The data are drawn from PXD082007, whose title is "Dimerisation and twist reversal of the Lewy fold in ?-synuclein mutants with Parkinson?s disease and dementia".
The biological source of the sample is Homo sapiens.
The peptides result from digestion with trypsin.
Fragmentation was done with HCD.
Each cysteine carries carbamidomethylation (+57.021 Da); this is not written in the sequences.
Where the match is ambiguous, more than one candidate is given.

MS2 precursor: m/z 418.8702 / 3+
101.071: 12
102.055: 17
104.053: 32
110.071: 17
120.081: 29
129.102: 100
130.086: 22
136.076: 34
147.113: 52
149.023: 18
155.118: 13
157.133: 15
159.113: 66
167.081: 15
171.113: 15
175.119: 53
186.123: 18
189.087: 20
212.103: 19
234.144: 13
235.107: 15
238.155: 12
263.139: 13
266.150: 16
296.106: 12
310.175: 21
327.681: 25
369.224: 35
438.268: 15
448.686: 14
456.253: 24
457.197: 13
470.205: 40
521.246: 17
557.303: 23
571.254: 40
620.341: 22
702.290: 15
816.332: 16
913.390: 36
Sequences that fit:
1) NVKPNMTCYK | 0.99
Modified residues: only the fixed ones
Explained intensity: 47%
Source protein: Methylmalonate-semialdehyde/malonate-semialdehyde dehydrogenase [acylating], mitochondrial (ALDH6A1, Q02252)
Protein positions: 406-415
Species: Homo sapiens
Precursor neutral mass: 1253.589 Da
Peak annotations: 104.05 imm. M; 129.10 y(1)-18; 130.09 y(1)-17; 136.08 imm. Y; 147.11 y(1); 186.12 a(2); 310.18 y(2); 448.69 y(7)-17^2; 457.20 y(7)^2; 470.21 y(3); 521.25 y(8)^2; 571.25 y(4); 702.29 y(5); 816.33 y(6); 913.39 y(7)